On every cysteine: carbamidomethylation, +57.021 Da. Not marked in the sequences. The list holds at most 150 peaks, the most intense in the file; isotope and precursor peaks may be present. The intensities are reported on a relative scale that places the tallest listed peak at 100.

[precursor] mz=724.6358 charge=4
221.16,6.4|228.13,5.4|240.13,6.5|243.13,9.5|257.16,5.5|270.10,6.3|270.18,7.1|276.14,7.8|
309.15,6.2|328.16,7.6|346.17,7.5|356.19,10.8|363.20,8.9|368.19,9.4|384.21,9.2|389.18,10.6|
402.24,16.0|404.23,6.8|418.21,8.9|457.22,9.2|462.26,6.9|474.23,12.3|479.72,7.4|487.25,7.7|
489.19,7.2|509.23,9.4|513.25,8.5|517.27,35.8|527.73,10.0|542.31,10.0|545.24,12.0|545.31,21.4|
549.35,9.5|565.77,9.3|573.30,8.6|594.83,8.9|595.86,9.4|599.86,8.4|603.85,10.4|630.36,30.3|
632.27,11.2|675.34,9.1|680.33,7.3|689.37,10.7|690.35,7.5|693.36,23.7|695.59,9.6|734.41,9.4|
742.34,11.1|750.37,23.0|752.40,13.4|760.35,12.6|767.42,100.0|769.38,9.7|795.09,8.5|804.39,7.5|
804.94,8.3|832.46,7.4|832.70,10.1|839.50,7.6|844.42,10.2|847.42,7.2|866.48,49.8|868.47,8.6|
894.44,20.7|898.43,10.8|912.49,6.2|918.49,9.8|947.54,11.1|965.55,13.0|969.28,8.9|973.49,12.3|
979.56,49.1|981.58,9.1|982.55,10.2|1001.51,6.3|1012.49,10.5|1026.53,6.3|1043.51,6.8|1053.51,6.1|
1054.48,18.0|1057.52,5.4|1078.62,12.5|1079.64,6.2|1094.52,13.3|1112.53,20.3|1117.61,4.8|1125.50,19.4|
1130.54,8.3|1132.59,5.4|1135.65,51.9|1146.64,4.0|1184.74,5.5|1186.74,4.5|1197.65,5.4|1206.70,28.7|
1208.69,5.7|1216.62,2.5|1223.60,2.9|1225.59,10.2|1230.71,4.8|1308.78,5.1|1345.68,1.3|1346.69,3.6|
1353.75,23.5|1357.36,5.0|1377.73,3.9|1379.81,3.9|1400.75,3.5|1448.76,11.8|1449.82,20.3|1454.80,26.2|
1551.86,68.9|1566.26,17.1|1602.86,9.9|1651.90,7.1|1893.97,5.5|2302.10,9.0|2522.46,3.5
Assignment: ELQKPDGFQSLTPTFAGVLVHIDNLR, probability 0.99
Mods: none
Error: -5.2 ppm
Share of listed intensity explained: 48%
Bonds covered: 16 of 25
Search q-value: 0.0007
Protein: GDH/6PGL endoplasmic bifunctional protein (H6pd, Q8CFX1)
Protein positions: 320-345
Taxon: Mus musculus
Measured neutral mass: 2894.514 Da
Order not fixed by the main ion series: E1-L2, Q3-D6, G7-Q9, L11-T12, N24-R26
Explained peaks: b2 (243.13); internal-QK (257.16); internal-FQ (276.14); b6^2+ (356.19); y6^2+ (384.21); y3 (402.24); internal-PTFAG (474.23); b9-18^2+ (513.25); y4 (517.27); internal-PDGFQ (545.24); b10^2+ (565.77); internal-PTFAGV (573.30); y11^2+ (603.85); y5 (630.36); b6-18 (693.36); b7-18 (750.37); y6 (767.42); y7 (866.48); b8-17 (898.43); y17-17^2+ (918.49); y8 (979.56); b9 (1043.51); y9 (1078.62); b10-18 (1112.53); b10 (1130.54); y10 (1135.65); y11 (1206.70); y12 (1353.75); y13 (1454.80); y14 (1551.86)

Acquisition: The material is from Mus musculus. Recorded for this sample: material: sperm from caudal epididymis; time: 8 weeks old; multiplexed genotypes: Tmem232 knockout and wild type. The proteins were cleaved with trypsin. Spectra were acquired on timsTOF Pro. Fragments with a clear isotope pattern were recalculated as singly charged ions.